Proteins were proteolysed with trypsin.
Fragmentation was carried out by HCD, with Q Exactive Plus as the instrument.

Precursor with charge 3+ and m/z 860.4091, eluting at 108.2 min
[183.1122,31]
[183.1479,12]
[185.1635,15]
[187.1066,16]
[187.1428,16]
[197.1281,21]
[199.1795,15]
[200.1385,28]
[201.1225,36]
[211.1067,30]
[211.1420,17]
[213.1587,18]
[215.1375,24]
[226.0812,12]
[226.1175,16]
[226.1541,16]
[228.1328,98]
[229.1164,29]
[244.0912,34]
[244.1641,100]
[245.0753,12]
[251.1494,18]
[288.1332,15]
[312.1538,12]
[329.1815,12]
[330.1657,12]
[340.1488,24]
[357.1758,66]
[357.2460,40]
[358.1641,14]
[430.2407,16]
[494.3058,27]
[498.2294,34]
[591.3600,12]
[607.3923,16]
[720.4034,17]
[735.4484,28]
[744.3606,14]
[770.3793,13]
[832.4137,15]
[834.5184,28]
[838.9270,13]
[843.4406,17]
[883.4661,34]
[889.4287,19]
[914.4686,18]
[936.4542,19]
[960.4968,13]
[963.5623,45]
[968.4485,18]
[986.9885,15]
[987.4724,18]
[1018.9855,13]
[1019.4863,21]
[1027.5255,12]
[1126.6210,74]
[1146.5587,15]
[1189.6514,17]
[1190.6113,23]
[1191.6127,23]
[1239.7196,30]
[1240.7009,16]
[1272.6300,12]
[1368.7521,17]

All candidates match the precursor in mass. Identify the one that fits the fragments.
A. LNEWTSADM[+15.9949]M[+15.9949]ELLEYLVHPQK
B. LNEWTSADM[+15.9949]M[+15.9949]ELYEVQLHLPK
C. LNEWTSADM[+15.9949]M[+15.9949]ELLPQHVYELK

Answer: B

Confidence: 0.99
What each peak is: LP-CO internal 183.1479, a2 200.1385, EV-CO internal 201.1225, b2-NH3 211.1067, LP internal 211.1420, NE-H2O internal 226.0812, y2-H2O 226.1541, b2 228.1328, EV internal 229.1164, NE internal 244.0912, y2 244.1641, LH internal 251.1494, WT internal 288.1332, a3 329.1815, b3-NH3 340.1488, b3 357.1758, y3 357.2460, y4 494.3058, y5 607.3923, y6 735.4484, y7 834.5184, y14^2 889.4287, y8 963.5623, y16^2 968.4485, y17-CH4SO^2 986.9885, y17^2 1018.9855, y17^2+i 1019.4863, y9 1126.6210, y10 1239.7196, y11 1368.7521